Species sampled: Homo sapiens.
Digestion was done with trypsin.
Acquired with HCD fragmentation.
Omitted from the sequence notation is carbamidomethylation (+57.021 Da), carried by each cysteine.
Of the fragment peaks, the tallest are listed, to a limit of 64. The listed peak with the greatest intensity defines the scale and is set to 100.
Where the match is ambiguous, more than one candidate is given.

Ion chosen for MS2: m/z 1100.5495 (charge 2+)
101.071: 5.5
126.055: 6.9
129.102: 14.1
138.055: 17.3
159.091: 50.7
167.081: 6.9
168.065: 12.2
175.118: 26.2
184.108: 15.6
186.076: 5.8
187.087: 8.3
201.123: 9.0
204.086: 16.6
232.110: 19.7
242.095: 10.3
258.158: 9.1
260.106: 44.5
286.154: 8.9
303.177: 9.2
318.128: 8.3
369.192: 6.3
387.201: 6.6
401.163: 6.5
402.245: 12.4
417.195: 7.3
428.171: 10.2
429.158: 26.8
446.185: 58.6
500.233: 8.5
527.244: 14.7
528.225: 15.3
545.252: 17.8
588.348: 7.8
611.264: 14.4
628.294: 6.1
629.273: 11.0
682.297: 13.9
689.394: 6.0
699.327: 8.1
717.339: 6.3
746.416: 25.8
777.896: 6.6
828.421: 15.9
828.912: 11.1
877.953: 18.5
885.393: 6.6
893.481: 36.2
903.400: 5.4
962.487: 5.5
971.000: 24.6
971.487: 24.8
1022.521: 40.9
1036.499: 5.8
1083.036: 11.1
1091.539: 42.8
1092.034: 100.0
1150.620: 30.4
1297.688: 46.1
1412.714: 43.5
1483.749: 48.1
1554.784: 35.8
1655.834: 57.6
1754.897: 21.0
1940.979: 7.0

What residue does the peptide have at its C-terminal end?
R, that is, arginine.

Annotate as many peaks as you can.
175.12	y1
303.18	y2
402.25	y3
588.35	y5
689.39	y6
746.42	y7
893.48	y8
1022.52	y9
1150.62	y10
1297.69	y11
1412.71	y12
1483.75	y13
1554.78	y14
777.90	y14++
1655.83	y15
828.42	y15++
1754.90	y16
877.95	y16++
1940.98	y17
971.00	y17++
260.11	b2
446.19	b3
545.25	b4
717.34	b6
903.40	b8
962.49	y17-NH3++
242.10	b2-H2O
428.17	b3-H2O
429.16	b3-NH3
527.24	b4-H2O
528.23	b4-NH3
628.29	b5-H2O
629.27	b5-NH3
699.33	b6-H2O
885.39	b8-H2O
101.07	a1
232.11	a2
1091.54	parent-H2O++
1092.03	parent-NH3++
201.12	internal VT
258.16	internal WV-CO
286.15	internal WV
318.13	internal MW
369.19	internal WVT-H2O
387.20	internal WVT
417.20	internal MWV
159.09	imm W

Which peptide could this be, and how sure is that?
QMWVTAADFKEFGTSVVQR - confident, 99%

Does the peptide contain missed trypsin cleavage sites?
The chain stayed uncut after K10, which makes 1.